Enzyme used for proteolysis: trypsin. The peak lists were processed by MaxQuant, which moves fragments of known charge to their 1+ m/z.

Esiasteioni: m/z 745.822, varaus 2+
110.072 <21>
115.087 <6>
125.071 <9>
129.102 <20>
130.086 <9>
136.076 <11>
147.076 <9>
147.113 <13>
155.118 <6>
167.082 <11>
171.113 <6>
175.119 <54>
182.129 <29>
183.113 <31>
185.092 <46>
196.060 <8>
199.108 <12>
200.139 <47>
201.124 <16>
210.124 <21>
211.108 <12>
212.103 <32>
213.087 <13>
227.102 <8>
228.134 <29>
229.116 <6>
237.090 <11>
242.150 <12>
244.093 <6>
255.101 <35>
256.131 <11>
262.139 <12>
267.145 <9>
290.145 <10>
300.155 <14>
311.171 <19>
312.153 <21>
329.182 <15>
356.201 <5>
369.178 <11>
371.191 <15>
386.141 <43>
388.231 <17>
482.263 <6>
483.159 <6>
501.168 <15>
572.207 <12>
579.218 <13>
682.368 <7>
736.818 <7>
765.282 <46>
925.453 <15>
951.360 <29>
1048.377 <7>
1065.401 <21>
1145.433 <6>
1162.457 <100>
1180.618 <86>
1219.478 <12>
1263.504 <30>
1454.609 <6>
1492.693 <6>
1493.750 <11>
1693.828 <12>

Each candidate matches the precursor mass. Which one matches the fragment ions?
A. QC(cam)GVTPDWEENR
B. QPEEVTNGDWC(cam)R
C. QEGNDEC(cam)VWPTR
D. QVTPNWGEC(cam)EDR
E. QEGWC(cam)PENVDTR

The answer is D, QVTPNWGEC(cam)EDR. b and y ions with a match: 1 for A, 1 for B, 1 for C, 10 for D and 1 for E.

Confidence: 99%
Peak annotations: 171.11 = TP-28 internal | 175.12 = y1 | 183.11 = VT-18 internal | 199.11 = TP internal | 200.14 = a2 | 201.12 = VT internal | 210.12 = b2-18 | 211.11 = b2-17 | 212.10 = PN internal | 228.13 = b2 | 290.15 = y2 | 311.17 = b3-18 | 312.15 = b3-17 | 329.18 = b3 | 579.22 = y4 | 736.82 = precursor-18^2+ | 765.28 = y6 | 951.36 = y7 | 1048.38 = y8-17 | 1065.40 = y8 | 1145.43 = y9-17 | 1162.46 = y9 | 1263.50 = y10